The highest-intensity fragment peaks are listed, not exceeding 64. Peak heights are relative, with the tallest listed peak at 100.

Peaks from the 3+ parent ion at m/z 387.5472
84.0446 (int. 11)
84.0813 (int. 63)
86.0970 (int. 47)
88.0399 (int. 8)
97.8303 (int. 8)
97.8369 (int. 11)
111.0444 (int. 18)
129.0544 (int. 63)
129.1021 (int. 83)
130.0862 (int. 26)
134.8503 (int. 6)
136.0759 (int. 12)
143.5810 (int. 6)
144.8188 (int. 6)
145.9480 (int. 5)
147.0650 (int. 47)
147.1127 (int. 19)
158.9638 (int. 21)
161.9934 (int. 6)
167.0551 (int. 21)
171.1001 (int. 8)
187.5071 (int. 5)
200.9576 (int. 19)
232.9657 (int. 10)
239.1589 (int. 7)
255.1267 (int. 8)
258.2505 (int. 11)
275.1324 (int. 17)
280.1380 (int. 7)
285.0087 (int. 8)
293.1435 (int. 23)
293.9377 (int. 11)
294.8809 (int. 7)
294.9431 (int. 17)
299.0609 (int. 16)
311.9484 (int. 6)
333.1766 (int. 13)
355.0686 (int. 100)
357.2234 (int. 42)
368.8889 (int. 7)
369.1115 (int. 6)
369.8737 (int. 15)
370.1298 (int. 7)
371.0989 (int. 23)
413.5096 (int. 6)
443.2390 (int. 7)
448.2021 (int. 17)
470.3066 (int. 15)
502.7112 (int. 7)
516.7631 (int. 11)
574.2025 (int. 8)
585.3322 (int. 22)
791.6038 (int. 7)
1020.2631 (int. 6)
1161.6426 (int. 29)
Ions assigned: imm E-H2O 84.0446; imm K-NH3 84.0813; imm L/I 86.0970; imm D 88.0399; y1-H2O 129.1021; y1-NH3 130.0862; y1 147.1127; y5-NH3²⁺ 280.1380; y3 333.1766; b3 357.2234; b8²⁺ 443.2390; y4 448.2021; b4 470.3066; b5 585.3322
Candidate: RVTIDKDGEK
Confidence in the match: almost certain, 99%
PTMs: none
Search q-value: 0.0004
Neutral mass: 1159.620 Da
Order not shown by the fragments: R1-T3

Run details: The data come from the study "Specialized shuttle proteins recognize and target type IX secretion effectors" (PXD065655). Sample origin: Flavobacterium johnsoniae. Recorded for this sample: strain: CJ1827 (streptomycin-resistant derivative of ATCC 17061); material: cell lysate; medium: Casitone Yeast Extract (CYE); extract: anti-GFP co-immunoprecipitation after DSSO cross-linking. The digestion used trypsin. Instrument used: Q Exactive Plus. Processing: isotope clusters collapsed and converted to charge 1; other peaks left as measured.